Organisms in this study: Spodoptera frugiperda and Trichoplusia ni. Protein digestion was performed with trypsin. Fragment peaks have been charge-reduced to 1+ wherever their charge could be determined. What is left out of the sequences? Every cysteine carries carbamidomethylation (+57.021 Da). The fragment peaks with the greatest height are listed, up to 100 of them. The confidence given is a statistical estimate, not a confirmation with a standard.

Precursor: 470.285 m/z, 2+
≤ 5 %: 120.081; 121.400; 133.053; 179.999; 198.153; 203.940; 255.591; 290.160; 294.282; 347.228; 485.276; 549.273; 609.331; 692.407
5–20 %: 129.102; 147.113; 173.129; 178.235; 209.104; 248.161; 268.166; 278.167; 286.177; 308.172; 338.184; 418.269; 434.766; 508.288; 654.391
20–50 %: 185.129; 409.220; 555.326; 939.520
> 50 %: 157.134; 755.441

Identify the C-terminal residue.
Lysine (K)

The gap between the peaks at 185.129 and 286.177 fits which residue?
Taking the difference yields 101.048, in agreement with threonine (T), residue mass 101.048.

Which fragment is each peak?
y1-H2O 129.102
y1 147.113
a2 157.134
b2 185.129
HA internal 209.104
y2 248.161
b3-H2O 268.166
y5(2+) 278.167
b3 286.177
VHA internal 308.172
TVH internal 338.184
y3 347.228
TVHA internal 409.220
y4 418.269
y8(2+) 434.766
y5 555.326
y6 654.391
b7 692.407
y7 755.441

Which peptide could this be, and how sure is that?
AITVHAVTK 99%